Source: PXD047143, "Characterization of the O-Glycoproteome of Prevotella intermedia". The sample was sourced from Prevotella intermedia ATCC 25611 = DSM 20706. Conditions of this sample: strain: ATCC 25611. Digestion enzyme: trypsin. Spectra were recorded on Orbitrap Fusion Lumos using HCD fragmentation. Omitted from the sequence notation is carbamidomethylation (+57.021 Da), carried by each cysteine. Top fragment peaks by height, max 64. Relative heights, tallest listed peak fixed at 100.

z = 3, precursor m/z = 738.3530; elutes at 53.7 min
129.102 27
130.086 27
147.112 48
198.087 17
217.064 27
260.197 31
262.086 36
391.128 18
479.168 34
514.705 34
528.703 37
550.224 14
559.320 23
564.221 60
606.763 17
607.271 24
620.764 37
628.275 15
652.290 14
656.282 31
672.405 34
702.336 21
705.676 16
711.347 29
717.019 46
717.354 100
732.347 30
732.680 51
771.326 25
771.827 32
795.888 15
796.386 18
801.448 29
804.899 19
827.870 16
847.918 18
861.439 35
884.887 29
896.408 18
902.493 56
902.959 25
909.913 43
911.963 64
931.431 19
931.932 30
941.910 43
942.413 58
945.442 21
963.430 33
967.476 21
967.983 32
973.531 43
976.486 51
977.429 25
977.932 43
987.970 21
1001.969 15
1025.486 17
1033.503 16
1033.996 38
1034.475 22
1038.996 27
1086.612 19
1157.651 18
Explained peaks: 129.10: y1-H2O; 130.09: y1-NH3; 147.11: y1; 198.09: b2-CH4SO; 260.20: y2; 262.09: b2; 391.13: b3; 559.32: y5; 672.41: y6; 717.02: precursor-CH4SO^3; 717.35: precursor-CH4SO^3 13C; 732.35: precursor-H2O^3; 732.68: precursor-NH3^3; 795.89: y15-H2O^2; 796.39: y15-NH3^2; 801.45: y7; 804.90: y15^2; 861.44: y16^2; 902.49: y8; 902.96: y17-H2O^2; 911.96: y17^2; 967.48: y18-H2O^2; 967.98: y18-H2O^2 13C; 973.53: y9; 976.49: y18^2; 1033.50: y19^2; 1034.00: y19^2 13C; 1086.61: y10; 1157.65: y11
Peptide call: M(ox)NETLQEGVALATEINNALK plus a calcium ion in place of two protons (+37.947 Da), site not determined
P(correct): 0.90
Protein: Triosephosphate isomerase (tpiA, A0A2M8TS90)